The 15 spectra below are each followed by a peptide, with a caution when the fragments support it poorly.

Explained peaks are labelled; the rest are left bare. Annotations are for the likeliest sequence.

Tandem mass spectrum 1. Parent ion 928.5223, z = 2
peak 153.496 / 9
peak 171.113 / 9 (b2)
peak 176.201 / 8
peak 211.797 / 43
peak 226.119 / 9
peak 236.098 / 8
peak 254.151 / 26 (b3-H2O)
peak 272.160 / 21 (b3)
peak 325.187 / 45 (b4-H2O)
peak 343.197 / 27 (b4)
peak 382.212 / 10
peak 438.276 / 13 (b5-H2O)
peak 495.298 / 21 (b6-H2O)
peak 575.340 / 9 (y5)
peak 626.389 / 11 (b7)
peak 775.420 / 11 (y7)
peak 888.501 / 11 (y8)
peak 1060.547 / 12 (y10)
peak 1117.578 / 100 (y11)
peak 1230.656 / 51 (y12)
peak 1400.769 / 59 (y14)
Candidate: VATAIGLLGGDIGE(+14.02)VETVK (prob. 80%) or VATAIGLLGGDIGEVE(+14.02)TVK (prob. 5%)
Too few site-determining ions to place the modification firmly.
Protein match: NAD-dependent malic enzyme 1 (mleA, P54572)
Observed mass: 1855.030 Da

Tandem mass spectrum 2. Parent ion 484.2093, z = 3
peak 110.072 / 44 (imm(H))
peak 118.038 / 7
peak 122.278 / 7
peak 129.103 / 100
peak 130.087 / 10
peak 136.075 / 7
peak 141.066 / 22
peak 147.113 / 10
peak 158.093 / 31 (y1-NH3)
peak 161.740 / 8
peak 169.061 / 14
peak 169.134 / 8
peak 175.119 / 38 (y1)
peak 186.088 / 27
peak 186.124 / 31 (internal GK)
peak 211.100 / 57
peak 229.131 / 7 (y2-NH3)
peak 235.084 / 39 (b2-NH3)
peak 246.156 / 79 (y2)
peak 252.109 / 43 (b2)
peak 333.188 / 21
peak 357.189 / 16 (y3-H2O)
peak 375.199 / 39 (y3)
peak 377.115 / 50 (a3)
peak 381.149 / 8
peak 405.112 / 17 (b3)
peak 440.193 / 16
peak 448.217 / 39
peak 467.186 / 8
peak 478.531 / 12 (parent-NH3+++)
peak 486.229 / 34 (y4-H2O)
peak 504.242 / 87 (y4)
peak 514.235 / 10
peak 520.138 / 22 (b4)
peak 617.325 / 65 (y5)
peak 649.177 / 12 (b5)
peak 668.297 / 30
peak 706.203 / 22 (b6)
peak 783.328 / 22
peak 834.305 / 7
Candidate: NHEDEGKLEEAR with an aluminium ion in place of three protons (+23.958 Da); the site is not settled (prob. 90%)
Protein match: Serine hydroxymethyltransferase (glyA, P39148)
Observed mass: 1449.606 Da

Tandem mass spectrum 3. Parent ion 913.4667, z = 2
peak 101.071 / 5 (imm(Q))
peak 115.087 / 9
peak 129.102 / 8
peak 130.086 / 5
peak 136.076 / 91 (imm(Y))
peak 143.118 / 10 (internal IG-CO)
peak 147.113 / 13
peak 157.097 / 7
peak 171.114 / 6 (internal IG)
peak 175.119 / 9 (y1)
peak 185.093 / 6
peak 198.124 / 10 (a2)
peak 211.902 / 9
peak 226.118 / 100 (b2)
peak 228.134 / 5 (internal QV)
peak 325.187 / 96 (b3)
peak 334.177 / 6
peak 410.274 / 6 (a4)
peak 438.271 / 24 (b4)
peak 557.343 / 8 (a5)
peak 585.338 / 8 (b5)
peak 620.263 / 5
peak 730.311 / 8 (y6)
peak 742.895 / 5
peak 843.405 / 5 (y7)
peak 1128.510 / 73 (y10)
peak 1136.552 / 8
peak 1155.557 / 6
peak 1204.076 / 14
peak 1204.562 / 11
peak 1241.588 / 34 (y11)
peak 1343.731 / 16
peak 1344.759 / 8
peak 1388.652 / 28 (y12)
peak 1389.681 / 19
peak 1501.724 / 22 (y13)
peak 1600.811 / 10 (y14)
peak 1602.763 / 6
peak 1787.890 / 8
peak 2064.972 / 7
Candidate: PQVIFIGNNISSSYMR (prob. 99%)
Mods: none
Error: -0.2 ppm
Matched intensity: 76%
Protein match: Glucose-6-phosphate isomerase (pgi, P80860)
Observed mass: 1824.919 Da

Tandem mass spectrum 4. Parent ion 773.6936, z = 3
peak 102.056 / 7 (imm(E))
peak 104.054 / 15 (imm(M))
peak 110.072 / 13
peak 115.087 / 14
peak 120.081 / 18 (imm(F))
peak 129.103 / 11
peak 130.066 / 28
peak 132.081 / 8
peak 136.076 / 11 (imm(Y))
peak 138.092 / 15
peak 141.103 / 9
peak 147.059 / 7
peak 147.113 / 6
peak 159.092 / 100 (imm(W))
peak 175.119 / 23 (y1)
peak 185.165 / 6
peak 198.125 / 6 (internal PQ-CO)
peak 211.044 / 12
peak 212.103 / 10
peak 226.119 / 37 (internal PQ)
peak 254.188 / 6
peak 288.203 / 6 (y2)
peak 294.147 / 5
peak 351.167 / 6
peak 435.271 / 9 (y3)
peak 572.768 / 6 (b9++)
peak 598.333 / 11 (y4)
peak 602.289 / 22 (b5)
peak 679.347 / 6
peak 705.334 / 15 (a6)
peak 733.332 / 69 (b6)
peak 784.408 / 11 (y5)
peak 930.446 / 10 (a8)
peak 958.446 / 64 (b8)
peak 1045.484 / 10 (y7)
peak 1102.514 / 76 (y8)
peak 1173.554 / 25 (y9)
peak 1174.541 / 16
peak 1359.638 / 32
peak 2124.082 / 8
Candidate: RETNTMPQWAGSC[+71.0371]WYFLR at M+2 (prob. 90%)
Protein match: Leucine--tRNA ligase (leuS, P36430)
Observed mass: 2318.059 Da (M+2 peak)

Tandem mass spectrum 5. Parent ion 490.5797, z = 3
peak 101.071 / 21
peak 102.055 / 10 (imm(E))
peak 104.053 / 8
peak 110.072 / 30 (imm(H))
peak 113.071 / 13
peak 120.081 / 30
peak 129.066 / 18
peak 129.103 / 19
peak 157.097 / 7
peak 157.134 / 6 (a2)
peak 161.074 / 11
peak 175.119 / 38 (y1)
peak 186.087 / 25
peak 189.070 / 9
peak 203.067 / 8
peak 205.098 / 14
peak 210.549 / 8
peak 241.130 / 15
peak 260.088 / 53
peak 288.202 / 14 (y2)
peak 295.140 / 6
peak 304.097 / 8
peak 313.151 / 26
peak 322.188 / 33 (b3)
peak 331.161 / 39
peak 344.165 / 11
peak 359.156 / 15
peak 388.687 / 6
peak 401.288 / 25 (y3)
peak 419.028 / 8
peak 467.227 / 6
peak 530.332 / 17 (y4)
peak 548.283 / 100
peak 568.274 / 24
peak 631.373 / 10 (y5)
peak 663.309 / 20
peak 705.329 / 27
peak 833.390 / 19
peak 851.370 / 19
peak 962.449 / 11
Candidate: AIHN(+0.98)GTEDTEIIR (prob. 85%)
Mods: deamidation on N4
Error: +1.0 ppm
Matched intensity: 23%
Protein match: Uncharacterized HTH-type transcriptional regulator YdhC (ydhC, O05494)
Observed mass: 1468.717 Da

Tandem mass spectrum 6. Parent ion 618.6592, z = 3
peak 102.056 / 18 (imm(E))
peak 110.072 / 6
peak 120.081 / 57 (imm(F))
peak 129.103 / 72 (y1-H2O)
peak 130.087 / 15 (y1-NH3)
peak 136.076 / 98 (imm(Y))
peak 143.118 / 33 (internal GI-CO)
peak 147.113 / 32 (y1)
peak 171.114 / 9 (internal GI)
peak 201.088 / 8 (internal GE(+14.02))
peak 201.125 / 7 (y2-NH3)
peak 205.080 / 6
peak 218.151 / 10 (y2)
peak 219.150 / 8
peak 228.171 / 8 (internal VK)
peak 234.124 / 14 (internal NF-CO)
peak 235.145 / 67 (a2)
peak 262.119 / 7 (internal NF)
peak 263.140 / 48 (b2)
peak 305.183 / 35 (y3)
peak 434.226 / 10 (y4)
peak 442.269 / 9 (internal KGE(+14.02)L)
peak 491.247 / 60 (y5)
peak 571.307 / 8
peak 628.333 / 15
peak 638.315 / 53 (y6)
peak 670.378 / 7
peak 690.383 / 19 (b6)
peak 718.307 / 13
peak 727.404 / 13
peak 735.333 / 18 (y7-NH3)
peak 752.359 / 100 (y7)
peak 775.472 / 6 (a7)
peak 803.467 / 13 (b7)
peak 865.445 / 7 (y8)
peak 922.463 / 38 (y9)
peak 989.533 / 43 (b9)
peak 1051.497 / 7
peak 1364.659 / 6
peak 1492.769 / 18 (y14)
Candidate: VYVKGE(+14.02)LEGINFGESAK (prob. 85%)
Mods: methylation on E6
Error: -0.7 ppm
Matched intensity: 91%
Protein match: 2,3,4,5-tetrahydropyridine-2,6-dicarboxylate N-acetyltransferase (dapH, O34981)
Observed mass: 1852.956 Da

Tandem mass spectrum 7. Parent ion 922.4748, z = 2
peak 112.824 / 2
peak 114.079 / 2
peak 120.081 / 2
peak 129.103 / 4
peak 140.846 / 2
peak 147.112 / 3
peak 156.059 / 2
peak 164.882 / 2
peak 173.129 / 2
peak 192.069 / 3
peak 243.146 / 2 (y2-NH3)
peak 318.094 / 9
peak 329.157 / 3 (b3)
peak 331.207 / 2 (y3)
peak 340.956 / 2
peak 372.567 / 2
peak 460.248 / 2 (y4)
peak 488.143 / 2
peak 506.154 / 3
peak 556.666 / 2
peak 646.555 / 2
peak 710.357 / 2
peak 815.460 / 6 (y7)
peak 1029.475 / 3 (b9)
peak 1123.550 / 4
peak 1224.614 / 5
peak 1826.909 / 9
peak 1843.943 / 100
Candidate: RGDITIEEDLIEEAAR(+14.02) (prob. 30%) or RGDITIEEDLIEE(+14.02)AAR (prob. 5%)
Too few site-determining ions to place the modification firmly.
Observed mass: 1842.935 Da

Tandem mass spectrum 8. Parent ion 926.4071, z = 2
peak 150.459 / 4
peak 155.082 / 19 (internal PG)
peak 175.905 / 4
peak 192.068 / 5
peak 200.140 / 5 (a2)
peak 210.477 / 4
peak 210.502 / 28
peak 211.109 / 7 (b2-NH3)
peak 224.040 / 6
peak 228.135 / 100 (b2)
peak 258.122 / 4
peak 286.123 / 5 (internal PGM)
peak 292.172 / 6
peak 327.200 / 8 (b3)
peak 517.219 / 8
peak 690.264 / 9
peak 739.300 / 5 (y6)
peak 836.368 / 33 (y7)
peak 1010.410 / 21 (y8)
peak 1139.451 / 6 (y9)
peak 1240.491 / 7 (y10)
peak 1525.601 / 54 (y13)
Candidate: LNVPGMTEC[+71.0371]PSC[+71.0371]GE[+14.0157]MK (prob. 35%)
Observed mass: 1850.800 Da

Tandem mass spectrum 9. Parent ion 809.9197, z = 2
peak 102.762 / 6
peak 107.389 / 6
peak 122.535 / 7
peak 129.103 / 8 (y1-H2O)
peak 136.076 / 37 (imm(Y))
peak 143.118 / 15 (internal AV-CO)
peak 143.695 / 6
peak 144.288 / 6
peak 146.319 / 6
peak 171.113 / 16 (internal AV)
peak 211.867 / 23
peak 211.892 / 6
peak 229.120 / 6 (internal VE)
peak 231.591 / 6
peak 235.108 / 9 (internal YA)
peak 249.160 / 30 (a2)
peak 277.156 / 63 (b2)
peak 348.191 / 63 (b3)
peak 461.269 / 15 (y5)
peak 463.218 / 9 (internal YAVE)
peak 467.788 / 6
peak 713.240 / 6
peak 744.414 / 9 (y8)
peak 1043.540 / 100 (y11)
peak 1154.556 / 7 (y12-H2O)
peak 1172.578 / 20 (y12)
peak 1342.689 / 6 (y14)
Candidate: IYAVEPSDSPVLSGGK (prob. 90%)
Mods: none
Error: -0.1 ppm
Matched intensity: 83%
Protein match: Cysteine synthase (cysK, P37887)
Observed mass: 1617.825 Da

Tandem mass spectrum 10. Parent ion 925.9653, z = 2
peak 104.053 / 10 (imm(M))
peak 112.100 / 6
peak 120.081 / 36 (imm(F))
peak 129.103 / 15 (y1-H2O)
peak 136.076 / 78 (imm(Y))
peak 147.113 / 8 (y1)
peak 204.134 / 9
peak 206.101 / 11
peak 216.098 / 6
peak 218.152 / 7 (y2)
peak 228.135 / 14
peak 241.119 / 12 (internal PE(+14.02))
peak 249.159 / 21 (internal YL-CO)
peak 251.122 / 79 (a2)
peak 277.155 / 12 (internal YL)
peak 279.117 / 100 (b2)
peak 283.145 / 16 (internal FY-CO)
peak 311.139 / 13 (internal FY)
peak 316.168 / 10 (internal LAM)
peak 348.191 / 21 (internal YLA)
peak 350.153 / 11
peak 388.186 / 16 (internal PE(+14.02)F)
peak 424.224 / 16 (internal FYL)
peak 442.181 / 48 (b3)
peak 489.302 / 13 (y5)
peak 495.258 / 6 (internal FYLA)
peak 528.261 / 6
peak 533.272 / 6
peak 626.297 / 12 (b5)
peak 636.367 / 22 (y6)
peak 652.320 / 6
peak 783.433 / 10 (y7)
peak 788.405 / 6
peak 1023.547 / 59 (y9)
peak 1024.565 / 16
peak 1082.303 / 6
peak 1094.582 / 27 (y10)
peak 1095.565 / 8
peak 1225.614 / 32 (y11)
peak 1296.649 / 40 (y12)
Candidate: MFYLAMAPE(+14.02)FFGTIAK (prob. 90%)
Mods: methylation on E9
Error: +0.7 ppm
Matched intensity: 87%
Protein match: Glucose-6-phosphate 1-dehydrogenase (zwf, P54547)
Observed mass: 1849.916 Da

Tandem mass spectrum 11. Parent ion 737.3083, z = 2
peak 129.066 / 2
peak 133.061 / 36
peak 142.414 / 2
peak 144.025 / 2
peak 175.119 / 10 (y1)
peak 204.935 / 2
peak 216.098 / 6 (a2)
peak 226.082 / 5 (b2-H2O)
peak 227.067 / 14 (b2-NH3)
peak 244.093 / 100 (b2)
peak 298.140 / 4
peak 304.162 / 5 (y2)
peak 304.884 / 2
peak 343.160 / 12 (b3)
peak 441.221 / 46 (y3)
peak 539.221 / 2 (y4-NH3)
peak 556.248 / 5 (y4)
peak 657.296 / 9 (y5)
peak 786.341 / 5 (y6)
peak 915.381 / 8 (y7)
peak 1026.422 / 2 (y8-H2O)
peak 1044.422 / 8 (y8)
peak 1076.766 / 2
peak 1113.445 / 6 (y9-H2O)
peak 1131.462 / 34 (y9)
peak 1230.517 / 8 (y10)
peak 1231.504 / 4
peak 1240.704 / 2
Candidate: DQVSEEETN(+0.98)HER (prob. 99%)
Mods: deamidation on N9
Error: +0.3 ppm
Matched intensity: 83%
Protein match: Elongation factor Ts (tsf, P80700)
Observed mass: 1472.602 Da

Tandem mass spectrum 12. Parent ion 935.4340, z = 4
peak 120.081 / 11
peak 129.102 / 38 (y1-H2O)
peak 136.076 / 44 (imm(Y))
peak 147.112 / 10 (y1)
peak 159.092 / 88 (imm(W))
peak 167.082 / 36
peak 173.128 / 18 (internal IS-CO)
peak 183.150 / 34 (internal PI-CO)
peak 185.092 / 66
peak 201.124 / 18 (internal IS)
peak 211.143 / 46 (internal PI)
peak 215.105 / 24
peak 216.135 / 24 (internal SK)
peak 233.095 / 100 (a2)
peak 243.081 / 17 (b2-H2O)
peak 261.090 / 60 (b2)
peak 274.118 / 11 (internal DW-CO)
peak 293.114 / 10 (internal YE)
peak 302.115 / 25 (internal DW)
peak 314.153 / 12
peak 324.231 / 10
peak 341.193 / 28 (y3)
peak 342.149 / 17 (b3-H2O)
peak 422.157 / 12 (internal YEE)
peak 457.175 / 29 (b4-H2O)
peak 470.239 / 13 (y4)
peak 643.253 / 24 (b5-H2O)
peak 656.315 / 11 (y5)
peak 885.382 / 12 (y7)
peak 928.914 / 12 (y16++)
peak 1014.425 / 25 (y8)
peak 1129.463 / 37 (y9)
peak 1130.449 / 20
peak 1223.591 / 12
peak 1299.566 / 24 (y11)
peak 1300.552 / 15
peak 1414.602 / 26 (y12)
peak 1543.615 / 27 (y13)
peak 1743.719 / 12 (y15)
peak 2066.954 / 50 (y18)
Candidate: EMVDWYEELVSKYPIISIEDGLDENDWEGHK (prob. 90%)
Mods: none
Error: -0.4 ppm
Matched intensity: 81%
Protein match: Enolase (eno, P37869)
Observed mass: 3737.707 Da

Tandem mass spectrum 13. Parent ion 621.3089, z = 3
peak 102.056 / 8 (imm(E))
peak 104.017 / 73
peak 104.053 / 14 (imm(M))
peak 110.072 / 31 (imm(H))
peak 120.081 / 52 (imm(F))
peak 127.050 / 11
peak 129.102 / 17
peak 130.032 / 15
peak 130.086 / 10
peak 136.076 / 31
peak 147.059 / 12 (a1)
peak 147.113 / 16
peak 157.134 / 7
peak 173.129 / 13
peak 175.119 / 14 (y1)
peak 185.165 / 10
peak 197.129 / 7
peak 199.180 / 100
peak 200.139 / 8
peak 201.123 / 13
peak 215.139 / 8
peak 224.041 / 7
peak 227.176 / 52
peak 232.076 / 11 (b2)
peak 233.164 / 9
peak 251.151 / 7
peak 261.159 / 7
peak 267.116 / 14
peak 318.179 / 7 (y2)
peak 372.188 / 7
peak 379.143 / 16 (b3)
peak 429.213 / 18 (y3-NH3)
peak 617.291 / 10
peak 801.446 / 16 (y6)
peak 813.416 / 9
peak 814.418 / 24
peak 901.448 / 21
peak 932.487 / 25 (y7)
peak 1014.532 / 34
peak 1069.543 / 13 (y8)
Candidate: C[+71.0371]GFLGMLHMEIIQE[+14.0157]R (prob. 40%)
Observed mass: 1860.905 Da

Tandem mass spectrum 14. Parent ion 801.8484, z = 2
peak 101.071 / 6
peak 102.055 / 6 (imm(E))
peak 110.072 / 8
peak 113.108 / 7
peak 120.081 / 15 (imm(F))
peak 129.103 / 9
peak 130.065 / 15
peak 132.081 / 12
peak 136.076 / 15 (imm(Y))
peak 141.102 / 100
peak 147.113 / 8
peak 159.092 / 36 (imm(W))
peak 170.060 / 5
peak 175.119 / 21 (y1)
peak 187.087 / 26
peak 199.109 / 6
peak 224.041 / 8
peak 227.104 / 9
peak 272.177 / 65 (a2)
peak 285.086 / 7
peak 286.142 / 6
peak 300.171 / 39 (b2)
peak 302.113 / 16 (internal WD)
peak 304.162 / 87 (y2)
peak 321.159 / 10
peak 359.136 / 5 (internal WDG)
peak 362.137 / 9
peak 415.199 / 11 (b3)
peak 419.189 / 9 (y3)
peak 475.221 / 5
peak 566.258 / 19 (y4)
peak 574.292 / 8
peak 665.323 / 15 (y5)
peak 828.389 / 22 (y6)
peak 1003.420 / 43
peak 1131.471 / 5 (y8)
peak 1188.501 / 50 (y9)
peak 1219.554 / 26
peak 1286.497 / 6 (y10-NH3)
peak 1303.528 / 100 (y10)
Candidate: LWDGQ[+0.9840]C[+71.0371]YVFDER (prob. 85%)
Protein match: tRNA uridine(34) hydroxylase (trhO, O31457)
Observed mass: 1601.682 Da

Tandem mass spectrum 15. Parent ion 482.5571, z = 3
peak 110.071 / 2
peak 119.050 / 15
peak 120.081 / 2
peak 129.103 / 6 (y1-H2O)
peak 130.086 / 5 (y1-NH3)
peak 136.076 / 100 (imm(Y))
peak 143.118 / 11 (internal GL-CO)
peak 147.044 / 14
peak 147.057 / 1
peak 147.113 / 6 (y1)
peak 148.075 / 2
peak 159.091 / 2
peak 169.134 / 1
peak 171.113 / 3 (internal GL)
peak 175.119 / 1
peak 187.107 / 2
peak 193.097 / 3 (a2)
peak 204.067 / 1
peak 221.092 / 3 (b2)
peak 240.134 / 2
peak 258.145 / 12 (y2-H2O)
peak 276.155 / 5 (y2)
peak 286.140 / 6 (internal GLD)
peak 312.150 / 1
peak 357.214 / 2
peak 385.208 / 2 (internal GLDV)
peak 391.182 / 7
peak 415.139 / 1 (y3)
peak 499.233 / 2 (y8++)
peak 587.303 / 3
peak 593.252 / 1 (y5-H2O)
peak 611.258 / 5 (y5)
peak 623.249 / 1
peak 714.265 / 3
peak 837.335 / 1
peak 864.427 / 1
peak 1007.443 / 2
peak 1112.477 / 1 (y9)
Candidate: YGLDVLC(+71.04)PVDEK and an aluminium ion in place of three protons (+23.958 Da), position not fixed by the fragments (prob. 40%)
Observed mass: 1444.649 Da

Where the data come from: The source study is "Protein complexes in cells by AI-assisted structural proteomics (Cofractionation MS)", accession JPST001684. The sample analysed here came from Bacillus subtilis subsp. subtilis str. 168. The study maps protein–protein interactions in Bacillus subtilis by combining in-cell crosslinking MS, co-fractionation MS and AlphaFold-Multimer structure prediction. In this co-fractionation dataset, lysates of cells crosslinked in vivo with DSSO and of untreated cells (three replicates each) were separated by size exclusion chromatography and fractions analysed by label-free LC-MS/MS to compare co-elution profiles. Cleaved with trypsin. Acquisition was done on Q Exactive.